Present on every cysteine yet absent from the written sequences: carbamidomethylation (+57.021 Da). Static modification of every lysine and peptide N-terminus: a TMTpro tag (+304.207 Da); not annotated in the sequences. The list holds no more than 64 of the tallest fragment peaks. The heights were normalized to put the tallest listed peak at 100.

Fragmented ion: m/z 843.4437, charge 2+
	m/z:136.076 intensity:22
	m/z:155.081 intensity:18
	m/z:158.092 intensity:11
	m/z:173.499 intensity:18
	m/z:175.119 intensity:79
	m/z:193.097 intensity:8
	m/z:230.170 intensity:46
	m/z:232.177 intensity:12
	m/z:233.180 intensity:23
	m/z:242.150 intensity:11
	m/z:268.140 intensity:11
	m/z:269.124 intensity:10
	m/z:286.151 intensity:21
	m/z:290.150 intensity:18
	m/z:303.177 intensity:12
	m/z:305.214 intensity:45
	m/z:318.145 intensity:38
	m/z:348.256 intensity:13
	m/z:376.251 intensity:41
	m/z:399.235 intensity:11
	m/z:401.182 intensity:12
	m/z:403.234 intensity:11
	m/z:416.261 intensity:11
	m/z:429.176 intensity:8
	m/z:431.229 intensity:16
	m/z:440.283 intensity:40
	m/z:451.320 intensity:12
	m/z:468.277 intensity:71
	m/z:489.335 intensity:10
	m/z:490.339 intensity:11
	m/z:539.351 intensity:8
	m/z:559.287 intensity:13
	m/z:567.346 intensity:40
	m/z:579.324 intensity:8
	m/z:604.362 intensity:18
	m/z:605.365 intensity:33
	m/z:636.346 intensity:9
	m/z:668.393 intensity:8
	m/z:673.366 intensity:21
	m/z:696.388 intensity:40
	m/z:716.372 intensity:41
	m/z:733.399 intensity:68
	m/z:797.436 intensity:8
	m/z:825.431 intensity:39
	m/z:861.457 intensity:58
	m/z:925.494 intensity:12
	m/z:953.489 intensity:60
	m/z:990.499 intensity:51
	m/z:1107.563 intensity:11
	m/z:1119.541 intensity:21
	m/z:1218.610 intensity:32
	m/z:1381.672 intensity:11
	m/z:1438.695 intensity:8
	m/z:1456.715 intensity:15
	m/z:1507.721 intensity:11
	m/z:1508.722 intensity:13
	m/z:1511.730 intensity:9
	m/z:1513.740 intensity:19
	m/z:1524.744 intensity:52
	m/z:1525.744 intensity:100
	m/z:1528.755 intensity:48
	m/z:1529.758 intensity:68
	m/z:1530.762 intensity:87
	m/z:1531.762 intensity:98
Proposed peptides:
1) YVEEQPGYLQR: firm
Monoisotopic mass: 1684.8745 Da; Precursor mass error: -1.0 ppm; Intensity explained: 52%; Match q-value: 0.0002
Ion assignments: 136.076 Imm-Y, 155.081 PG internal, 158.092 y1-NH3, 175.119 y1, 242.150 LQ internal, 286.151 y2-NH3, 303.177 y2, 305.214 whole tag, 318.145 PGY internal, 399.235 y3-NH3, 416.261 y3, 431.229 y7²⁺, 440.283 a1, 468.277 b1, 539.351 a2, 559.287 PGYLQ internal, 567.346 b2, 579.324 y4, 636.346 y5, 668.393 a3, 696.388 b3, 716.372 y6-NH3, 733.399 y6, 797.436 a4, 825.431 b4, 861.457 y7, 925.494 a5, 953.489 b5, 990.499 y8, 1107.563 b7, 1119.541 y9, 1218.610 y10

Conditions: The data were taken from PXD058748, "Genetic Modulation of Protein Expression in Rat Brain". The sample is from Rattus norvegicus. Conditions of this sample: material: whole brain. Peptides were produced with trypsin as the protease. Fragment spectra were generated by HCD and measured on Orbitrap Fusion.